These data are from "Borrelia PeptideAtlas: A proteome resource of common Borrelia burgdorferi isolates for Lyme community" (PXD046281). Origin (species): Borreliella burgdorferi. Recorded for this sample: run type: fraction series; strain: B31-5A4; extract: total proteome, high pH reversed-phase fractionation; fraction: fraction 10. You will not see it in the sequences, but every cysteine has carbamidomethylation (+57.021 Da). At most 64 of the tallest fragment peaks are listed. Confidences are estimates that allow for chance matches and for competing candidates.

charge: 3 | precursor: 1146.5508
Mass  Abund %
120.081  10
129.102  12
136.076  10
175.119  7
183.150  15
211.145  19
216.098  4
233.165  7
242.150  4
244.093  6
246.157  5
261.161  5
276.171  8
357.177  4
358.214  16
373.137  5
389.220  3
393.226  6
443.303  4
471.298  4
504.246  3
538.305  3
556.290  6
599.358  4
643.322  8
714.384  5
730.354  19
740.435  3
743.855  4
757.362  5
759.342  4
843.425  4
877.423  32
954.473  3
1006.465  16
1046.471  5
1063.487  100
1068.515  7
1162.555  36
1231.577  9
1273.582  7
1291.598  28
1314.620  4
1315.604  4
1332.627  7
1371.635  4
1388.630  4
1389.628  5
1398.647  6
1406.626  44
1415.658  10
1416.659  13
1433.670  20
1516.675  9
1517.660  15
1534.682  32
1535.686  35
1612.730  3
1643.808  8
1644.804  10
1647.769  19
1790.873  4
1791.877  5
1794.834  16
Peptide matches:
1. FKVYSNTNNYTTPIFIQN[Deamidated]EVGEFSSYFAR	0.98
Molecular formula: C159H225N37O49
Theoretical neutral mass: 3436.6252 Da
Mass error: +1.6 ppm
Explained intensity: 92%
Residues the ladder does not order: F1-K2, V3-Y4, S5-N8, P13-I14
Fragment annotation:
y_1: 175.119
y_2: 246.157
y_3: 393.226
y_4: 556.290
y_5: 643.322
y_6: 730.354
y_7: 877.423
y_8: 1006.465
y_9: 1063.487
y_10: 1162.555
y_11: 1291.598
y_12: 1406.626
y_13: 1534.682
y_14: 1647.769
y_15: 1794.834
b_2: 276.171
b_4: 538.305
b_8: 954.473
b_9: 1068.515
b_10: 1231.577
b_11: 1332.627
b_12: 1433.670
b_14: 1643.808
b_15: 1790.873
y_11-H2O: 1273.582
y_13-H2O: 1516.675
y_13-NH3: 1517.660
y_24-NH3^2: 1398.647
b_3-NH3: 358.214
b_11-H2O: 1314.620
b_11-NH3: 1315.604
b_12-H2O: 1415.658
b_12-NH3: 1416.659
PI-CO internal: 183.150
PI internal: 211.145
NT internal: 216.098
IF-CO internal: 233.165
IQ internal: 242.150
QN[Deamidated] internal: 244.093
IF internal: 261.161
IQN[Deamidated] internal: 357.177
QN[Deamidated]E internal: 373.137
FIQ internal: 389.220
PIFI internal: 471.298
FIQN[Deamidated] internal: 504.246
PIFIQ internal: 599.358
PIFIQN[Deamidated] internal: 714.384
imm(F): 120.081
imm(Y): 136.076
y_13 M+1: 1535.686
b_14 M+1: 1644.804
b_15 M+1: 1791.877